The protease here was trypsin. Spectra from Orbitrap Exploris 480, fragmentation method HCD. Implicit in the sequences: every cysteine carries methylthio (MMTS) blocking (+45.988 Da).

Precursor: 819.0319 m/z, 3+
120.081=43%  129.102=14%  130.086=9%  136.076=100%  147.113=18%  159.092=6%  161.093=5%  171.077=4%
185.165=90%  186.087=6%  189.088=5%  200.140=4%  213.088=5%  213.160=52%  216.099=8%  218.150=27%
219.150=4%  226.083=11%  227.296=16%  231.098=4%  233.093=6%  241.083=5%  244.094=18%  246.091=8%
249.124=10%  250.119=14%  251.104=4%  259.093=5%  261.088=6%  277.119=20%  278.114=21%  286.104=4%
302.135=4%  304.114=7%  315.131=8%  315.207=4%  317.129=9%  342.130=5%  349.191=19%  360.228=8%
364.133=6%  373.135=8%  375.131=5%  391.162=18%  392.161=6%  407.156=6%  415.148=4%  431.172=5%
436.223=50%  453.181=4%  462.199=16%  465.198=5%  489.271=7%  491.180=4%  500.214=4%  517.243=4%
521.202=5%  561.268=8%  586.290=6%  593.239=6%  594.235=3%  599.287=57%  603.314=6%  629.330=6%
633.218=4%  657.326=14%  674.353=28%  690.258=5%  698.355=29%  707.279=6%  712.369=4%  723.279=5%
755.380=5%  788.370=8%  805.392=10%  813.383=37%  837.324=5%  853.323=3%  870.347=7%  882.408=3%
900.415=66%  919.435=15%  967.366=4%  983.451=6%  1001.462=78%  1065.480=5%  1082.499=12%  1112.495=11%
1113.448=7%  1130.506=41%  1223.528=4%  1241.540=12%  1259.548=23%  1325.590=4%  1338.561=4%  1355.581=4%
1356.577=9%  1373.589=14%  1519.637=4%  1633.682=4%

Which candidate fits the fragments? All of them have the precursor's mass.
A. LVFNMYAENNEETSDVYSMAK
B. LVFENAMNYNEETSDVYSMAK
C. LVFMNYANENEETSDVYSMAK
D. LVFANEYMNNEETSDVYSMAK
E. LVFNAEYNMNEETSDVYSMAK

B, namely LVFENAMNYNEETSDVYSMAK.

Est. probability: 0.99
Ion assignments: y(1) = 147.113, y(2) = 218.150, y(3) = 349.191, y(4) = 436.223, y(5) = 599.287, y(6) = 698.355, y(7) = 813.383, y(8) = 900.415, y(9) = 1001.462, y(10) = 1130.506, y(11) = 1259.548, y(12) = 1373.589, b(2) = 213.160, b(3) = 360.228, b(4) = 489.271, b(5) = 603.314, b(6) = 674.353, b(7) = 805.392, b(8) = 919.435, b(9) = 1082.499, b(11) = 1325.590, y(1)-H2O = 129.102, y(1)-NH3 = 130.086, y(2)-H2O = 200.140, y(8)-H2O = 882.408, y(9)-H2O = 983.451, y(10)-H2O = 1112.495, y(11)-H2O = 1241.540, y(12)-H2O = 1355.581, y(12)-NH3 = 1356.577, y(13)-NH3 = 1519.637, y(14)-NH3 = 1633.682, y(19)-NH3 2+ = 1113.448, b(5)-NH3 = 586.290, b(6)-NH3 = 657.326, b(7)-NH3 = 788.370, b(9)-NH3 = 1065.480, a(2) = 185.165, internal TS-CO = 161.093, internal TS-H2O = 171.077, internal NA = 186.087, internal TS = 189.088, internal ET-H2O = 213.088, internal EN-CO = 216.099, internal EN-H2O = 226.083, internal ET = 231.098, internal YS-H2O = 233.093, internal EE-H2O = 241.083, internal EN = 244.094, internal MN = 246.091, internal FE-CO = 249.124, internal NY-CO = 250.119, internal YS = 251.104, internal EE = 259.093, internal FE = 277.119, internal NY = 278.114, internal TSD-H2O = 286.104, internal SDV = 302.135, internal TSD = 304.114, internal ENA = 315.131, internal NAM = 317.129, internal NEE = 373.135, internal FEN = 391.162, internal YNE = 407.156, internal NAMN = 431.172, internal YSMA = 453.181, internal FENA = 462.199, internal SDVY = 465.198, internal NYNE = 521.202, F immonium = 120.081, Y immonium = 136.076